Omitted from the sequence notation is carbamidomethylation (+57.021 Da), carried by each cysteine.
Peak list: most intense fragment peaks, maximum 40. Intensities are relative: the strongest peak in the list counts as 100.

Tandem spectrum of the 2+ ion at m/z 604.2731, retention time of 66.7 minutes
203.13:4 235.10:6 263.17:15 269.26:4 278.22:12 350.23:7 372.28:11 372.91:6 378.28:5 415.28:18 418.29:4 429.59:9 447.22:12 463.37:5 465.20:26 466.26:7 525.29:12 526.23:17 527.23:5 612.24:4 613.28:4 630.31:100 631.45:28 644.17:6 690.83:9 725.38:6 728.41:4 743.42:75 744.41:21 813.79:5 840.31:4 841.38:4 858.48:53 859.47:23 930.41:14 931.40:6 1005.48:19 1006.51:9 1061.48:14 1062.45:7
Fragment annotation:
278.22 y2
415.28 y3
630.31 y5
743.42 y6
372.28 y6^2
858.48 y7
1005.48 y8
203.13 b2
350.23 b3
465.20 b4
930.41 b8
1061.48 b9
525.29 y4-18
526.23 y4-17
612.24 y5-18
613.28 y5-17
725.38 y6-18
841.38 y7-17
447.22 b4-18
466.26 b4 iso1
527.23 y4-17 iso1
631.45 y5 iso1
744.41 y6 iso1
859.47 y7 iso1
931.40 b8 iso1
1006.51 y8 iso1
1062.45 b9 iso1
Potential peptides:
* SDFDLSQHMK, high, 99%
PTMs: none
Formula: C51H78N14O18S
Calculated mass: 1206.5339 Da
Cleavages seen: 7 of 9
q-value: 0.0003
Source protein: Glycine--tRNA ligase (glyQS, Q6MNT9)
Residues: 273-282
Species: Bdellovibrio bacteriovorus
Observed mass: 1206.532 Da

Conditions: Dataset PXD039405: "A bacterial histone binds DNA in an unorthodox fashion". The sample: organism: Bdellovibrio bacteriovorus; material: cells; extract: sucrose gradient top fraction (soluble cytosolic proteins); method: LTQ Orbitrap Velos, CID, 120 min stepped gradient. The peptides result from digestion with trypsin. Fragmentation mode: CID. MS2 resolution: low (0.5 m/z tolerance).